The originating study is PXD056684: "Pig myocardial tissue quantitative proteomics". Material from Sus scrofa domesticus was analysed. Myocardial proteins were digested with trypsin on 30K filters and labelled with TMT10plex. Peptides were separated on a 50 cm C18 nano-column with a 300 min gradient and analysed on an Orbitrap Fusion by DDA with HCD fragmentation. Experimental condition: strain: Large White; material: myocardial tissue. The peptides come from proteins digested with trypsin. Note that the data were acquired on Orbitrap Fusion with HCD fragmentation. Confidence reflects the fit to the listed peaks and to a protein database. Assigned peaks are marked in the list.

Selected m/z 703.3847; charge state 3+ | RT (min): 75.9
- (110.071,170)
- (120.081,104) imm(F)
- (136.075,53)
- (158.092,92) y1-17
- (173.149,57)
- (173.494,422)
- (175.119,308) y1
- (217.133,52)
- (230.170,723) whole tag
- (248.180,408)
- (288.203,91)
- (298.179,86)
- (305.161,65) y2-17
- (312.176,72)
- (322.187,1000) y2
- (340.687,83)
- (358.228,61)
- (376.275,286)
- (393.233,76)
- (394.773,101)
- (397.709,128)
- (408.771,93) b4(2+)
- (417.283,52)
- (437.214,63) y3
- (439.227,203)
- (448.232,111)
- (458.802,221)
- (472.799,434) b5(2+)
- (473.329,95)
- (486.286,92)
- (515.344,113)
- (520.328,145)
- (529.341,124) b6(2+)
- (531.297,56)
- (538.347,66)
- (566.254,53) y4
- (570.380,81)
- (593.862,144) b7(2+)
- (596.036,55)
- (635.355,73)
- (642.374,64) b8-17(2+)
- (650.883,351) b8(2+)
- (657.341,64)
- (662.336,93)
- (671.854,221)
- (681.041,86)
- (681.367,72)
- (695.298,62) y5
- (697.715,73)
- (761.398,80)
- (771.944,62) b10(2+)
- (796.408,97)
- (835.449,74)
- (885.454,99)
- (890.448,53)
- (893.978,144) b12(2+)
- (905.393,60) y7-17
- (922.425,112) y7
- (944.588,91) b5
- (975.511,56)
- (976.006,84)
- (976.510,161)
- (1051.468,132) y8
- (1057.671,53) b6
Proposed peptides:
1) [TMT6plex]-K[TMT6plex]AGTQIENIEEDFR: confident
Molecular formula: C86[13C]8H152N22[15N]2O30
Monoisotopic mass: 2107.1315 Da
Precursor mass error: +0.4 ppm
Share of listed intensity explained: 47%
Cleavages seen: 10 of 13
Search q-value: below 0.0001
Order not fixed by the main ion series: K1-T4